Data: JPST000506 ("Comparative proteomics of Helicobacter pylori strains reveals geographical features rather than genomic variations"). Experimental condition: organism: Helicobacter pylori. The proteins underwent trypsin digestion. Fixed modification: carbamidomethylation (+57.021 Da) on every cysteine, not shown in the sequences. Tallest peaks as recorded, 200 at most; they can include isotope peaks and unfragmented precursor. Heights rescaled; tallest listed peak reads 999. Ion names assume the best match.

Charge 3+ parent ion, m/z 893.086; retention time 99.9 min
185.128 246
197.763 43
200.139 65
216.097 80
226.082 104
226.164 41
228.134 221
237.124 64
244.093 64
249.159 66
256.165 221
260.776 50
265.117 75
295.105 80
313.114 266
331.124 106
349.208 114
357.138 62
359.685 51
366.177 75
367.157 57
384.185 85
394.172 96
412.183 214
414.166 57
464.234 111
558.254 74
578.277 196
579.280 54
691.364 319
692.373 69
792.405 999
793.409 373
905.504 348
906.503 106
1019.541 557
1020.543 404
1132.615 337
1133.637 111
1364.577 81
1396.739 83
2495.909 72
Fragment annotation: y_3 349.21; y_4 464.23; y_5 578.28; y_6 691.36; y_7 792.41; y_8 905.50; y_9 1019.54; y_10 1132.62; y_12 1396.74; b_2 244.09; b_3 331.12; b_5 558.25; b_2-H2O 226.08; b_3-H2O 313.11; b_4-H2O 412.18; b_13-H2O 1364.58; a_2 216.10; VQ-CO internal 200.14; VQ internal 228.13; TY-CO internal 237.12; TY internal 265.12; y_5 M+1 579.28; y_6 M+1 692.37; y_7 M+1 793.41; y_8 M+1 906.50; y_9 M+1 1020.54
Match: ENSVQSSFESADTYLNITLNDTTK
Confidence in the match: 99%
Formula: C113H177N29O46
Calculated monoisotopic mass: 2676.2402 Da
Share of listed intensity explained: 80%
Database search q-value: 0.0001
Neutral mass: 2676.236 Da